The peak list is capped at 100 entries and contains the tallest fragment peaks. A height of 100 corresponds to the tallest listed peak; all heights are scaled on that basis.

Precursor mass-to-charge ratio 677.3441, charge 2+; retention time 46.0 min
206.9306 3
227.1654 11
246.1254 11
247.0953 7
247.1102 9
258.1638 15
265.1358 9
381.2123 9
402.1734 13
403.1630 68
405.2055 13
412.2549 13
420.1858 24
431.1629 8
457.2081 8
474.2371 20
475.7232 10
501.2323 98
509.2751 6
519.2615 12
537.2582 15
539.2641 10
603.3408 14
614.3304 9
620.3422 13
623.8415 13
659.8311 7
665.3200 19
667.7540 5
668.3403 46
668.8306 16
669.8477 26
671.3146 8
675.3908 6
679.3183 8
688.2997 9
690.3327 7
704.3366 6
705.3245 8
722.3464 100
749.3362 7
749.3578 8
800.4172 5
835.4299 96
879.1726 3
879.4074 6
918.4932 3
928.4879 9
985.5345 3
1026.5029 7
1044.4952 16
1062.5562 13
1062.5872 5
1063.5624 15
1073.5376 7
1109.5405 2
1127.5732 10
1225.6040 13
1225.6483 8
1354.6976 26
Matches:
1. QYQVIGQFDQK (confident)
Modifications: none | Formula: C61H92N16O19 | Residues the ladder does not order: F8-K11
Peak annotations:
| m/z | ion |
|---|---|
| 537.2582 | y4 |
| 665.3200 | y5 |
| 722.3464 | y6 |
| 835.4299 | y7 |
| 1062.5562 | y9 |
| 1225.6040 | y10 |
| 420.1858 | b3 |
| 519.2615 | b4 |
| 704.3366 | y6-H2O |
| 705.3245 | y6-NH3 |
| 402.1734 | b3-H2O |
| 403.1630 | b3-NH3 |
| 614.3304 | b5-H2O |
| 668.3403 | precursor-H2O++ |
| 668.8306 | precursor-NH3++ |
| 1063.5624 | y9 isotope |

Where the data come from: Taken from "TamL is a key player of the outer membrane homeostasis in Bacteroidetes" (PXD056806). Sample origin: Flavobacterium johnsoniae. Recorded for this sample: medium: CYE medium. Digestion of the proteins employed trypsin. The peptides were measured on timsTOF Pro.